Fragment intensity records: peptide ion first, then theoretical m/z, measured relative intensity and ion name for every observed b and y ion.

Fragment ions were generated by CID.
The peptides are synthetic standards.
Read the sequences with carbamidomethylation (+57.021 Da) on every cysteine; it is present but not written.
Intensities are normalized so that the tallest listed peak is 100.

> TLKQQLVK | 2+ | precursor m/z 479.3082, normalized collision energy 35
147.113	9	y1
215.139	9	b2
246.181	8	y2
343.234	4	b3
356.721	3	b6^2
359.265	5	y3
372.242	100	y6^2
406.255	1	b7^2
428.784	26	y7^2
471.293	11	b4
487.324	6	y4
599.351	7	b5
615.382	47	y5
712.435	11	b6
743.477	78	y6
811.504	21	b7

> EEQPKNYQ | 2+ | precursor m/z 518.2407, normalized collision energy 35
259.092	5	b2
276.642	8	y4^2
363.674	5	b6^2
387.151	24	b3
389.198	22	y6^2
424.183	8	y3
445.206	24	b7^2
453.719	8	y7^2
484.204	5	b4
649.330	100	y5
777.389	19	y6
889.405	5	b7

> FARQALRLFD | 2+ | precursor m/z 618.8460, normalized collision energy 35
219.113	3	b2
281.113	6	y2
287.658	1	b5^2
344.200	2	b6^2
375.214	12	b3
394.197	2	y3
422.251	58	b7^2
431.743	4	y7^2
478.793	26	b8^2
503.272	4	b4
509.793	14	y8^2
545.312	20	y9^2
550.298	11	y4
552.327	100	b9^2
574.310	17	b5
663.382	10	y5
687.394	13	b6
734.420	19	y6
843.495	3	b7
862.478	23	y7
956.579	1	b8
1018.579	1	y8
1089.616	2	y9

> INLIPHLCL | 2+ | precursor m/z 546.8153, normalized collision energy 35
228.134	27	b2
292.133	2	y2
341.218	41	b3
405.217	2	y3
433.252	3	y7^2
454.302	26	b4
481.268	17	b8^2
490.273	8	y8^2
639.328	100	y5
688.414	2	b6
752.412	33	y6
801.498	3	b7
865.496	39	y7
961.529	2	b8
979.539	7	y8

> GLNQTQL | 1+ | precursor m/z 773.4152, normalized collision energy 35
260.160	1	y2
285.156	3	b3
361.208	7	y3
413.214	16	b4
489.267	7	y4
514.262	58	b5
603.310	27	y5
642.321	100	b6

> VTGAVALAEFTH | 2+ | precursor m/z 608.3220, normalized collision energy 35
201.123	5	b2
257.124	6	y2
258.145	2	b3
329.182	21	b4
404.193	22	y3
428.250	31	b5
444.235	1	y8^2
499.287	30	b6
508.264	4	y10^2
533.235	41	y4
558.788	19	y11^2
683.409	27	b8
717.357	49	y6
788.394	100	y7
812.451	17	b9
887.462	33	y8
958.499	3	y9
959.520	6	b10
1015.521	32	y10
1060.567	3	b11
1116.568	2	y11

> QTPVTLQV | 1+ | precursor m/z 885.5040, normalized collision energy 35
426.235	6	b4
460.277	6	y4
527.282	5	b5
640.366	28	b6
656.398	100	y6
768.425	38	b7

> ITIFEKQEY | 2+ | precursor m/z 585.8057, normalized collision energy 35
182.081	19	y1
215.139	27	b2
311.124	6	y2
328.223	4	b3
422.198	2	y6^2
430.747	4	b7^2
439.182	6	y3
475.292	11	b4
478.740	32	y7^2
495.269	52	b8^2
529.264	4	y8^2
567.277	24	y4
604.334	7	b5
696.320	40	y5
732.429	7	b6
843.388	100	y6
860.488	35	b7
956.472	99	y7
989.530	95	b8
1057.520	11	y8

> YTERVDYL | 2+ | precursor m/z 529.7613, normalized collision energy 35
265.118	23	b2
295.165	55	y2
325.169	2	b5^2
382.682	8	b6^2
394.161	1	b3
410.192	8	y3
448.230	2	y7^2
464.214	96	b7^2
509.261	6	y4
550.262	18	b4
649.330	35	b5
665.362	12	y5
764.357	95	b6
794.404	74	y6
895.452	14	y7
927.421	100	b7